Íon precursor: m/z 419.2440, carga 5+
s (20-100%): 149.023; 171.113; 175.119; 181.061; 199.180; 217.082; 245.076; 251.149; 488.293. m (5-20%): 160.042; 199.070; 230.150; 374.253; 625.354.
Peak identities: 175.12 (y1 +R) | 374.25 (y3 +KA) | 488.29 (y4 +N) | 625.35 (y5 +H) | 171.11 (b2 +GL)
Candidates:
1) GLDEQTKKLILDLHNKAR: 90%
Chemical formula: C91H158N28O28 | Theoretical neutral mass: 2091.1800 Da | Precursor mass error: +1.7 ppm | Share of listed intensity explained: 38% | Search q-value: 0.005 | Observed mass: 2091.184 Da | Residues whose order the peaks leave open: G1-L2, D3-L13, K16-A17

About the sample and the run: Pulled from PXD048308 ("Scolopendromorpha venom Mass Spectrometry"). Conditions of this sample: organism: Hemiscolopendra marginata; material: whole venom; extract: tryptic digest with spiked E. coli protein standards. The protease used was trypsin. What were the spectra measured on? Q Exactive HF.